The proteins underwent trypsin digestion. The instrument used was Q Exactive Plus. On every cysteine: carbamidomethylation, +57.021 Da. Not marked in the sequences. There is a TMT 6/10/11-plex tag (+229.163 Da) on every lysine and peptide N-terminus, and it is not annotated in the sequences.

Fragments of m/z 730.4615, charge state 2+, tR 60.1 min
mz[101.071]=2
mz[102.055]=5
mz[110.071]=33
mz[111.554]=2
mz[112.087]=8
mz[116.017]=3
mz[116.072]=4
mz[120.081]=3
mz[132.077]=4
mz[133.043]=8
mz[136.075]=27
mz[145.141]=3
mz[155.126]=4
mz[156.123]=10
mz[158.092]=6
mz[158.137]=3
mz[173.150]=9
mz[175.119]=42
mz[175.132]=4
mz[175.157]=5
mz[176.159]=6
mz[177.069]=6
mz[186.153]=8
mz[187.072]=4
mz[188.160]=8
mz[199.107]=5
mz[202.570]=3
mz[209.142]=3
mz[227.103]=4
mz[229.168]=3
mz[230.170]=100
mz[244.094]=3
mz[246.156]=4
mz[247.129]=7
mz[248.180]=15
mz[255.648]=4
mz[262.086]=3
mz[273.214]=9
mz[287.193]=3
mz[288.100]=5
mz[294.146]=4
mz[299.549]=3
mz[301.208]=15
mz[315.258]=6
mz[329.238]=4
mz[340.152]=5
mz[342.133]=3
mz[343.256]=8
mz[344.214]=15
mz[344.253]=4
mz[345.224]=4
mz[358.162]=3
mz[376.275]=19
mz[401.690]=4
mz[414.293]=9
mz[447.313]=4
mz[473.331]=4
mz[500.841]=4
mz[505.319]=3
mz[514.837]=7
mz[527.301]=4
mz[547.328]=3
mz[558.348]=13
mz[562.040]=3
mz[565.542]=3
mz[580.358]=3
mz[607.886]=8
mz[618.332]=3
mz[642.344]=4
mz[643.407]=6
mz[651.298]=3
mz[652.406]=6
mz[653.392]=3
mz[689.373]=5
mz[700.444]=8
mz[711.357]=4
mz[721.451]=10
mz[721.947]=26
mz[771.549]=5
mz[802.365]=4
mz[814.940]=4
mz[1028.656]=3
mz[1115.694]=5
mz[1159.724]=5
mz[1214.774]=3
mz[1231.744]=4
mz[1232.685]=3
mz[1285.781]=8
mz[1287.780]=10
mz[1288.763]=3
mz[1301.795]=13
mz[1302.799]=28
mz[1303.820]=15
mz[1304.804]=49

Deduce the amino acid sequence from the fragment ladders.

The precursor at m/z 730.4615 with charge 2+ has a neutral mass of 1458.908 Da.

For the y series, read from the C-terminus and start from water plus a proton (19.018):
y1 175.119: +156.101 = R
y2 246.156: +71.037 = A
y3 345.224: +99.068 = V
y5 618.332: +273.108 = maybe C(+57.02) + L/I, or S + W; order not shown
y6 689.373: +71.041 = A
y8 1159.724: +470.351 = maybe K(+229.16) + L/I; order not shown
Step from the last y ion to MH+: 300.19 = A with the terminal +229.16

b series, reading in from the N-terminus, initial value a proton (1.007):
b1 301.208: +300.201 = A with the terminal +229.16
b2 414.293: +113.085 = L/I
b3 771.549: +357.256 = K(+229.16)
b5 1028.656: +257.107 = maybe A + W, or E + Q; order not shown
b6 1115.694: +87.038 = S
b7 1214.774: +99.080 = V
Beyond the last b ion, up to the whole peptide (MH+, less water): 227.13 = maybe A + R, or L/I + N, or Q + V; order not shown

Given the precursor mass, the b ion at 1028.656 and the y ion at 618.332 break bonds that are 186.06 apart: W

Matched peptide: ALKAWSVAR. Calculated mass: 1458.908 Da. These steps cannot tell L from I.

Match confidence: 0.99
Annotation: 112.087 = imm(R-NH3), 158.092 = y1-NH3, 175.119 = y1, 230.170 = whole tag, 246.156 = y2, 273.214 = a1, 301.208 = b1, 345.224 = y3, 414.293 = b2, 514.837 = b5++, 558.348 = b6++, 580.358 = y8++, 607.886 = b7++, 618.332 = y5, 643.407 = b8++, 689.373 = y6, 721.451 = precursor-H2O++, 721.947 = precursor-NH3++, 771.549 = b3, 1028.656 = b5, 1115.694 = b6, 1159.724 = y8, 1214.774 = b7, 1285.781 = b8